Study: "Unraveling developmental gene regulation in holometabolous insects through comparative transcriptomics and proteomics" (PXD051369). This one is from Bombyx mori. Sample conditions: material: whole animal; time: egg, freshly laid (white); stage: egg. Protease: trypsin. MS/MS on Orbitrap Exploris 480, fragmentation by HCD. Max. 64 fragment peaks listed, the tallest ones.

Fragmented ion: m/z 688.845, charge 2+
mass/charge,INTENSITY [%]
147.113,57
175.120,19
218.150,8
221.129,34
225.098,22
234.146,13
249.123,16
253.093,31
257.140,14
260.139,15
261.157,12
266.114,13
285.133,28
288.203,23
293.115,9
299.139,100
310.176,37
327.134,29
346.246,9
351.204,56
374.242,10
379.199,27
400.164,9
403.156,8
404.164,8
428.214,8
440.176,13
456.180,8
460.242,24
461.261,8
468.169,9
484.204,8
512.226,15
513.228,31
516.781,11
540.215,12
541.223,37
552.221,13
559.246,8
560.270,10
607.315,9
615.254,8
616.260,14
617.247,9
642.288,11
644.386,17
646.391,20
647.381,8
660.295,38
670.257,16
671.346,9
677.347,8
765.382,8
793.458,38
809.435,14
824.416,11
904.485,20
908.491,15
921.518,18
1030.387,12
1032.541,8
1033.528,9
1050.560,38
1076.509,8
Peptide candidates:
#1 YYEQFSK[Carbamidomethyl]NLK (moderate, 75%)
Fragment assignments: {"147.113": "y1+", "374.242": "y3+", "646.391": "y5+", "793.458": "y6+", "921.518": "y7+", "461.261": "y7++", "1050.560": "y8+", "607.315": "y9++", "327.134": "b2+", "456.180": "b3+", "559.246": "b8++", "904.485": "y7-NH3+", "1032.541": "y8-H2O+", "1033.528": "y8-NH3+", "516.781": "y8-H2O++", "299.139": "a2+"}